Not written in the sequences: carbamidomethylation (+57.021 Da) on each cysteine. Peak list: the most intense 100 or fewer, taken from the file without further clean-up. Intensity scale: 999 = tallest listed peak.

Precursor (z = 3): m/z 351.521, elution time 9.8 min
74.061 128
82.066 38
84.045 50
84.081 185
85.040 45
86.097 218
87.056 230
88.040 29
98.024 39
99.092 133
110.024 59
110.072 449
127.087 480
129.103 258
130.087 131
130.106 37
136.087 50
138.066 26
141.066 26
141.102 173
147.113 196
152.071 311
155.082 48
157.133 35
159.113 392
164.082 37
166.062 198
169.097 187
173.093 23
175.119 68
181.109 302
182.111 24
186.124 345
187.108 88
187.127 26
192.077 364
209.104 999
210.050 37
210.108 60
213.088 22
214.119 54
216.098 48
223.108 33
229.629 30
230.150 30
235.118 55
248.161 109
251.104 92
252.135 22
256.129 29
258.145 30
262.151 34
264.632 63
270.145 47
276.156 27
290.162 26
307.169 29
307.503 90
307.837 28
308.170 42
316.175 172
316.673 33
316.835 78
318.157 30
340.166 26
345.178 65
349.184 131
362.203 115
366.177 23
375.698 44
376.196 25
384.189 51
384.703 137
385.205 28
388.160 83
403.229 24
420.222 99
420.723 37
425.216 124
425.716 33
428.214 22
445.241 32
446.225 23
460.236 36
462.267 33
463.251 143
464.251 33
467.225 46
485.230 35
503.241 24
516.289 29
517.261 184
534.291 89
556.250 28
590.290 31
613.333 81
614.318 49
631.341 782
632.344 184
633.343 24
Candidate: NVAHPATNTK, 99%
Monoisotopic mass: 1051.5411 Da | Explained intensity: 44% | Cleavages seen: 8 of 9 | Measured neutral mass: 1051.541 Da | Residues the ladder does not order: N1-V2
Labelled peaks: 147.113 (y1 +K), 74.061 (y1 2+), 248.161 (y2 +T), 362.203 (y3 +N), 463.251 (y4 +T), 534.291 (y5 +A), 631.341 (y6 +P), 316.175 (y6 2+), 384.703 (y7 2+ +H), 420.222 (y8 2+ +A), 214.119 (b2 +NV), 129.103 (y1-H2O), 130.087 (y1-NH3), 230.150 (y2-H2O), 345.178 (y3-NH3), 173.093 (y3-NH3 2+), 445.241 (y4-H2O), 446.225 (y4-NH3), 517.261 (y5-NH3), 613.333 (y6-H2O), 614.318 (y6-NH3), 307.169 (y6-H2O 2+), 375.698 (y7-H2O 2+), 87.056 (a1), 186.124 (a2), 252.135 (PAT-H2O internal), 270.145 (PAT internal), 308.170 (VAH internal), 384.189 (PATN internal), 84.081 (imm. K-NH3), 110.072 (imm. H), 130.106 (y1-H2O isotope), 187.127 (a2 isotope), 316.673 (y6 2+ isotope), 385.205 (y7 2+ isotope), 420.723 (y8 2+ isotope), 464.251 (y4 isotope), 632.344 (y6 isotope), 633.343 (y6 2nd isotope)

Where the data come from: The study's record names Caenorhabditis elegans and Homo sapiens. The digestion used trypsin. Acquisition details: instrument Q Exactive HF, fragmentation HCD.